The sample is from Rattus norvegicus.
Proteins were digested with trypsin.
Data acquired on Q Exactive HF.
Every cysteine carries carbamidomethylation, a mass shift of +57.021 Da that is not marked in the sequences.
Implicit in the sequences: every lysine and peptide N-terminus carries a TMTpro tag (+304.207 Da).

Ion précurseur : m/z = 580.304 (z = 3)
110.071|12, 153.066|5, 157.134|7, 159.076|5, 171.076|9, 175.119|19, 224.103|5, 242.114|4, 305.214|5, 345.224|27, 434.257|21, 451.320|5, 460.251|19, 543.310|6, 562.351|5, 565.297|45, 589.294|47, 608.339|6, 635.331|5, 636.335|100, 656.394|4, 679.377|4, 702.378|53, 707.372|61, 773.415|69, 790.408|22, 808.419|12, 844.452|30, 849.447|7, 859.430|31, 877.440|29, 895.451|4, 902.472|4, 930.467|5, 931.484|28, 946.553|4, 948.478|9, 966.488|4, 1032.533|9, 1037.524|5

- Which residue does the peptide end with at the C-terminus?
  It is arginine (R).

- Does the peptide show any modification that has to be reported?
  Modifications to report: none.

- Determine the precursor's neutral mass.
  1737.890 Da = 3 × (m/z − 1.00728).

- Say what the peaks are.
  - 175.119: y1 +R
- 345.224: y3 +AV
- 460.251: y4 +D
- 589.294: y5 +E
- 702.378: y6 +I
- 773.415: y7 +A
- 844.452: y8 +A
- 931.484: y9 +S
- 1032.533: y10 +T
- 434.257: b1 +E
- 565.297: b2 +M
- 636.335: b3 +A
- 707.372: b4 +A
- 808.419: b5 +T
- 895.451: b6 +S
- 966.488: b7 +A
- 1037.524: b8 +A
- 790.408: b5-18
- 877.440: b6-18
- 948.478: b7-18
- 608.339: a3
- 679.377: a4
- 159.076: SA internal
- 305.214: cleaved tag

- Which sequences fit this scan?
  EMAATSAAIEDAVR
Match probability: 99%